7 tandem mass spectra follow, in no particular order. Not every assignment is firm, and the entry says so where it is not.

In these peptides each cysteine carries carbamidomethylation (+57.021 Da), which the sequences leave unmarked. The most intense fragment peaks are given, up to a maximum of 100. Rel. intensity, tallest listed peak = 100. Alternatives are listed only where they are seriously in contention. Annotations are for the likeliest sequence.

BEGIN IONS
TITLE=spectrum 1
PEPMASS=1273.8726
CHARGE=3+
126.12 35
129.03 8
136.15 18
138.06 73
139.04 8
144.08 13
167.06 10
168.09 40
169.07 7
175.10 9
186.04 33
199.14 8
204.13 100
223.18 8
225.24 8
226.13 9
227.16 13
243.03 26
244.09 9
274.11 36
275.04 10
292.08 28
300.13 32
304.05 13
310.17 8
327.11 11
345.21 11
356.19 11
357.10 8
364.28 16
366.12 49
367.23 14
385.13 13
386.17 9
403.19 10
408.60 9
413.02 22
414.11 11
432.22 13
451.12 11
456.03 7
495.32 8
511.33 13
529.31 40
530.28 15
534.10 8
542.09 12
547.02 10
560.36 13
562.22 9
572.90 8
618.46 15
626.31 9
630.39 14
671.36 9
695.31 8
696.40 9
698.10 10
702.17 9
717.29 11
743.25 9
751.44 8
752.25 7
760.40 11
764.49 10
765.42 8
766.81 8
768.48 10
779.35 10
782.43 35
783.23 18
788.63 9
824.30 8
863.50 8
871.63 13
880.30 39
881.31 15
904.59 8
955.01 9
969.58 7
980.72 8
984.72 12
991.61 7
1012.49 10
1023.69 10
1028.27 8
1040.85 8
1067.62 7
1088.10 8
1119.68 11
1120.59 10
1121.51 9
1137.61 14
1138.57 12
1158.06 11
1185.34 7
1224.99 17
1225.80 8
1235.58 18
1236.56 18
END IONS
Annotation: no ion series assigned
Interpretation: unidentified

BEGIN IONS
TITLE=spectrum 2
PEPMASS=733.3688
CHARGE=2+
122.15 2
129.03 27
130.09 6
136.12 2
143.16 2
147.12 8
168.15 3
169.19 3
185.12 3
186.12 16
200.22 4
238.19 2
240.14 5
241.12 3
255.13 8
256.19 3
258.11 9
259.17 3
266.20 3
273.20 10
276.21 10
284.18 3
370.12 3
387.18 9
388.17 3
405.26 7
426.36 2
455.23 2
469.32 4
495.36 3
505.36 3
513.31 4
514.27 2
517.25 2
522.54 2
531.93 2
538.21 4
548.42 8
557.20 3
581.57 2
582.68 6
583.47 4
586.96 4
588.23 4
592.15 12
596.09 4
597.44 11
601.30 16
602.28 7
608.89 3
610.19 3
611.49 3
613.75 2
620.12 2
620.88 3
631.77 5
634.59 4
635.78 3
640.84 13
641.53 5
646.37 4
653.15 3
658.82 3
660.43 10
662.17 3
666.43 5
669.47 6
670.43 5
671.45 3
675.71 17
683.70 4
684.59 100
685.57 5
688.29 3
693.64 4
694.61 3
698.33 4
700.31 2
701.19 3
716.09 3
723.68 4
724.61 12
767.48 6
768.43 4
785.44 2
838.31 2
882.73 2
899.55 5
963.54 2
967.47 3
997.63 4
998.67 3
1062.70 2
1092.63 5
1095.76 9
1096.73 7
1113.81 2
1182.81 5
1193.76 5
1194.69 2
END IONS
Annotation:
p-H3PO4++	684.59
y_1-H2O	129.03
y_12-H3PO4++	640.84
p-H2O++	724.61
y_11-H3PO4++	597.44
b_12++	660.43
y_9	1095.76
b_3-NH3	255.13
y_1 or a_2	147.12
y_7	899.55
y_11-H3PO4	1193.76
y_9-H3PO4	997.63
Interpretation: SSPVPVS(+79.97)DTQKLK (0.60); alternatively SSPVPVSDT(+79.97)QKLK (0.40)

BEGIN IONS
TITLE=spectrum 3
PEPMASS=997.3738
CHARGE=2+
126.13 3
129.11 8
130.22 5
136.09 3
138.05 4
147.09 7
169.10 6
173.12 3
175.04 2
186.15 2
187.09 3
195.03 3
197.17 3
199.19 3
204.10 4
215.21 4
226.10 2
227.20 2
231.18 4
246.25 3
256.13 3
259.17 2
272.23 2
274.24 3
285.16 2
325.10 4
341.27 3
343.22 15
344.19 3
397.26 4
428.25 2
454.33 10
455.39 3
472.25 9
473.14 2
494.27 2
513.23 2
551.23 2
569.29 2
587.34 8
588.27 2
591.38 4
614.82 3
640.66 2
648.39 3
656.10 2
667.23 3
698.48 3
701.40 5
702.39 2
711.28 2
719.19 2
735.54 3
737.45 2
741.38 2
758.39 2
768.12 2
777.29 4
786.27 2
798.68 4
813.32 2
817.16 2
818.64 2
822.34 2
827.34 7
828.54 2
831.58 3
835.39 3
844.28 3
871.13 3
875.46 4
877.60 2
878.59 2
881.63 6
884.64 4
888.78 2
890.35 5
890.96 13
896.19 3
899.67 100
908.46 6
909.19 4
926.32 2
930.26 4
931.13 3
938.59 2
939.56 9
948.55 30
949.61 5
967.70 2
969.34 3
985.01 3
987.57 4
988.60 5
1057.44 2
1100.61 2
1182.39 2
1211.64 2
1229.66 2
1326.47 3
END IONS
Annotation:
p-H3PO4++	948.55
y_3	343.22
y_4-H2O	454.33
y_4	472.25
y_5	587.34
y_1-H2O	129.11
y_1	147.09
b_10-H3PO4	909.19
y_8	987.57
a_4	231.18
y_2	246.25
y_4-H2O 13C	455.39
b_8-H3PO4	667.23
y_10	1229.66
y_5 13C	588.27
y_10-H2O	1211.64
b_4	259.17
y_9	1100.61
y_5-H2O	569.29
y_4 13C	473.14
y_7-H2O	813.32
Interpretation: GSGGS(+79.97)S(+79.97)GDELREDDEPVK (0.60); alternatively GS(+79.97)GGSS(+79.97)GDELREDDEPVK (0.30); alternatively GS(+79.97)GGS(+79.97)SGDELREDDEPVK (0.10)

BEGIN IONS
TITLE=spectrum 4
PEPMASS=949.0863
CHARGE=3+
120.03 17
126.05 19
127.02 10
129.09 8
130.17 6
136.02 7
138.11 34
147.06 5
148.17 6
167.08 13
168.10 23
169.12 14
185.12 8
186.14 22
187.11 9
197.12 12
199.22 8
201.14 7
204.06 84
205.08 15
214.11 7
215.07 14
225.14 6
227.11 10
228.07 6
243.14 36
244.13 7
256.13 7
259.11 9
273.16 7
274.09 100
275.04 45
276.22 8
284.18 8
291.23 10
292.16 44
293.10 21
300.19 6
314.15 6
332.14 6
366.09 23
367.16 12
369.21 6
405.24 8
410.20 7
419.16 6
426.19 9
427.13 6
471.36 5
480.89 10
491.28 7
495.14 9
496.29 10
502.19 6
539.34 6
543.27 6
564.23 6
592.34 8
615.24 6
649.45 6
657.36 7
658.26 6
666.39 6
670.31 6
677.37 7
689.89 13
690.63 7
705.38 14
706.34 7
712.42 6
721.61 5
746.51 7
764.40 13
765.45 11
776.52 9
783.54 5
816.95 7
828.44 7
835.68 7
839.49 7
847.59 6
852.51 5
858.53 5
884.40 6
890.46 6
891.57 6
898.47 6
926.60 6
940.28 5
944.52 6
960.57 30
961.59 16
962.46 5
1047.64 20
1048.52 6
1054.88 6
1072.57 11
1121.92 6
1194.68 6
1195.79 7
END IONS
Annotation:
y_3-NH3	274.09
y_2	204.06
b_2	243.14
y_9	960.57
y_2-H2O	186.14
y_10	1047.64
Imm-F	120.03
y_9 13C	961.59
a_2	215.07
y_13++	689.89
y_7	764.40
y_3	291.23
y_9++	480.89
y_1-H2O	129.09
y_3-H2O	273.16
y_16++	839.49
y_6	677.37
y_5	491.28
y_10 13C	1048.52
b_2-H2O	225.14
b_9	944.52
b_3	300.19
b_6	615.24
y_11	1194.68
y_1	147.06
Interpretation: LEGDAEESLGS(+79.97)PSDPSFSPVSWSISGK (0.75); alternatively LEGDAEES(+79.97)LGSPSDPSFSPVSWSISGK (0.10); alternatively LEGDAEESLGSPS(+79.97)DPSFSPVSWSISGK (0.10)

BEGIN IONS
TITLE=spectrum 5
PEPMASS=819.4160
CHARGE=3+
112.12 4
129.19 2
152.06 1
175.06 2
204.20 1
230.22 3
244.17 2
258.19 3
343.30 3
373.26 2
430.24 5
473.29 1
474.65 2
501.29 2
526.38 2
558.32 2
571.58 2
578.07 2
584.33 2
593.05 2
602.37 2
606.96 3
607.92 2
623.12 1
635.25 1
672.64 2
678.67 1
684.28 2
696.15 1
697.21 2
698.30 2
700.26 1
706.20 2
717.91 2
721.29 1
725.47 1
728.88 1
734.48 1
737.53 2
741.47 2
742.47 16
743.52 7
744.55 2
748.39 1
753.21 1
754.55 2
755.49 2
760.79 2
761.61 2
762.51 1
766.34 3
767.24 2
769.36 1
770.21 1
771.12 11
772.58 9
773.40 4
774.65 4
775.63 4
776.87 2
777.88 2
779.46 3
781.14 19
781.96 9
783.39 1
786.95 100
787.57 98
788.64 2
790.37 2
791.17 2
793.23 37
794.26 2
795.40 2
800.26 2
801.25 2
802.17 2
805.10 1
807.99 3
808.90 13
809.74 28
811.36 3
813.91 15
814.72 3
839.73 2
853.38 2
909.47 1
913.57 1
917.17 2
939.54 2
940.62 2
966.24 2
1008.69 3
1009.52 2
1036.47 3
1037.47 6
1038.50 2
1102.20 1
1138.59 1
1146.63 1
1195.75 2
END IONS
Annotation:
p-H3PO4+++	786.95
y_7 or y_14++	742.47
p-H2O+++	813.91
b_16-H3PO4++	808.90
y_4	430.24
b_15++	774.65
b_12++	606.96
y_3	343.30
y_8-H3PO4	811.36
b_7	779.46
b_20-H3PO4++	1008.69
b_12-NH3	1195.75
b_14++	706.20
y_1	175.06
Interpretation: AQGIRPRPPPAAPTHS(+79.97)PSQSPAR (0.98)

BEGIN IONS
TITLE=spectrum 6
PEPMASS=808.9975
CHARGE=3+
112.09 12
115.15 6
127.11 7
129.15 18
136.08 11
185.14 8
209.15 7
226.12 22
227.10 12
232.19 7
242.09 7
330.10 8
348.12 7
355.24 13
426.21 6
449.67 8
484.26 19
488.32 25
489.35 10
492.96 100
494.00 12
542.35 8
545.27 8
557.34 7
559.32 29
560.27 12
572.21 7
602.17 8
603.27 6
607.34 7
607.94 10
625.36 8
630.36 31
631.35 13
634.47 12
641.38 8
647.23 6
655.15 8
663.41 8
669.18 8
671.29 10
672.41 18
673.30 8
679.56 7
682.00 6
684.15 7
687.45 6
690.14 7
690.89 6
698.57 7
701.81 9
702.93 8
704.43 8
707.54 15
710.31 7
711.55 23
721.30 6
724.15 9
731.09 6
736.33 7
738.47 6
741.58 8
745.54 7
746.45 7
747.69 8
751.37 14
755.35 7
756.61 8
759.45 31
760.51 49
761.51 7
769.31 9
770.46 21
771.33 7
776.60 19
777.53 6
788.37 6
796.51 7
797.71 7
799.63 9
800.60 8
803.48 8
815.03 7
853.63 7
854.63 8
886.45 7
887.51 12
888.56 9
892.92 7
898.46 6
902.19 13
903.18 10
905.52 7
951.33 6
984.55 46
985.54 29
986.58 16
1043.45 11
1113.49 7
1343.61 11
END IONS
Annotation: no ion series assigned
Interpretation: unknown

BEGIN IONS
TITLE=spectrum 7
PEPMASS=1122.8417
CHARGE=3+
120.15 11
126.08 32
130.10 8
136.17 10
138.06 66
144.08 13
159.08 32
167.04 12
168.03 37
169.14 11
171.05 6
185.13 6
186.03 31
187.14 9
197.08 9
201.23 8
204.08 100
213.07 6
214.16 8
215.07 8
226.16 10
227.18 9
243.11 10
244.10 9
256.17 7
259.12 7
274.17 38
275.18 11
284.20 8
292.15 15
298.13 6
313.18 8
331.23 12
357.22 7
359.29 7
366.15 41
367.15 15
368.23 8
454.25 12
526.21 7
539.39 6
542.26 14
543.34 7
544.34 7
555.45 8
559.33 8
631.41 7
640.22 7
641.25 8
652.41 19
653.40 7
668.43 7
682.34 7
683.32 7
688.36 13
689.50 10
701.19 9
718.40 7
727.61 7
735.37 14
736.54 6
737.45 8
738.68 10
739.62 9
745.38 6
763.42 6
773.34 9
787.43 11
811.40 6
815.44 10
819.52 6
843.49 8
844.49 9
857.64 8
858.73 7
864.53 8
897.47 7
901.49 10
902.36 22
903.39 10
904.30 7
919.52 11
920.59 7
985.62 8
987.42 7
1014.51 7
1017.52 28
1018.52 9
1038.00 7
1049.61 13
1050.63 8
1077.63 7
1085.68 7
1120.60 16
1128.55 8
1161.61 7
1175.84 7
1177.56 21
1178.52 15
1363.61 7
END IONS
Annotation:
Imm-W	159.08
y_10	1017.52
b_8	902.36
b_11	1177.56
y_7	652.41
b_10	1120.60
b_11 13C	1178.52
y_8-H3PO4	735.37
b_5-NH3	542.26
b_6	688.36
b_9	1049.61
a_3	331.23
y_5	454.25
y_10-H3PO4	919.52
Imm-F	120.15
b_7	787.43
b_8 13C	903.39
y_8-H2O	815.44
b_2-H2O	226.16
y_10 13C	1018.52
y_11-NH3	1128.55
b_9 13C	1050.63
b_5	559.33
y_6	555.45
b_12++	682.34
b_21++	1175.84
b_12	1363.61
b_3	359.29
y_7 13C	653.40
y_12-H3PO4	1161.61
y_8-H3PO4 13C	736.54
Interpretation: RSDAEEVDFAGWLCSTIGLNQPST(+79.97)PTHAAGV (0.95); alternatively RSDAEEVDFAGWLCSTIGLNQPS(+79.97)TPTHAAGV (0.05)

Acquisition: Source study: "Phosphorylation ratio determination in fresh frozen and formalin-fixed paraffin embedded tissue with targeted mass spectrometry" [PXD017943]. Sample from Homo sapiens. The measurements were made on Orbitrap Fusion Lumos. Low-resolution MS/MS; allow 0.5 m/z on fragment masses.